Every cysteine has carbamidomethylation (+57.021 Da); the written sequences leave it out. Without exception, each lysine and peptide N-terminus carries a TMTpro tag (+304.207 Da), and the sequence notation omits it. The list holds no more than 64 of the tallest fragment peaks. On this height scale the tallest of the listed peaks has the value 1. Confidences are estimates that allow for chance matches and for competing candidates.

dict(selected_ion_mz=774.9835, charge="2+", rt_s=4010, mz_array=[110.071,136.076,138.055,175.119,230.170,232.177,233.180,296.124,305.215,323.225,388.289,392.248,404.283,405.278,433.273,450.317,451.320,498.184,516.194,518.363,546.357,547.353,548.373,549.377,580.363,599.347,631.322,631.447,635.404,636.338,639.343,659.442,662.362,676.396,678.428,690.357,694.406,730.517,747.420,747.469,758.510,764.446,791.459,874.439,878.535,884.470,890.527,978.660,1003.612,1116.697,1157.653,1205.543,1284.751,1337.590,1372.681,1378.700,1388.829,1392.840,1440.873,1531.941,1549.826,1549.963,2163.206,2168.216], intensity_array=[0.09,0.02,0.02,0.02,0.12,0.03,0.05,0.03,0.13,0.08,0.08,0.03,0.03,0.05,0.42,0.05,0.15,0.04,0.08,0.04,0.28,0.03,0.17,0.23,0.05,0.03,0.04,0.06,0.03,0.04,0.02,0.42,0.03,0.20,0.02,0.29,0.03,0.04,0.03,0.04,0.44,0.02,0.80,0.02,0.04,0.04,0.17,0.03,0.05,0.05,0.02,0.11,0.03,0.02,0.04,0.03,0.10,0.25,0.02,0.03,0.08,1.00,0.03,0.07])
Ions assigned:
| m/z | ion |
|---|---|
| 305.215 | tag ion |
| 405.278 | a1 |
| 433.273 | b1 |
| 451.320 | y1 |
| 518.363 | a2 |
| 546.357 | b2 |
| 580.363 | y2 |
| 631.447 | a3 |
| 659.442 | b3 |
| 676.396 | y3-18 |
| 694.406 | y3 |
| 730.517 | a4 |
| 758.510 | b4 |
| 791.459 | y4 |
| 890.527 | y5 |
| 1003.612 | y6 |
| 1116.697 | y7 |
Best candidate: QLIVPNEK
How sure: 99%
Calculated monoisotopic mass: 1547.9532 Da; Mass error: -0.5 ppm; Matched intensity: 47%; Bond coverage: 7 of 7; Source protein: AP-3 complex subunit beta (Ap3b1, A0ABK0LIE5); Residues: 577-584; Organism: Rattus norvegicus; Stretches of unproven order: none
Probably co-isolated: SLYSEPFKESPK, 3+, precursor 775.45. Ions: y2 548.373, y3 635.404, y4 764.446, b5 884.470, y7 1440.873

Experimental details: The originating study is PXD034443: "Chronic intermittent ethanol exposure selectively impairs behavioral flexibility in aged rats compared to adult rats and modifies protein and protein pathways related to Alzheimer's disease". The sample comes from Rattus norvegicus. Sample details: material: hippocampus; time: young adult (8 weeks old at start); tmt mix: ethanol gavage and water gavage rats; fraction: 9. The protease used was trypsin. Run on Q Exactive HF.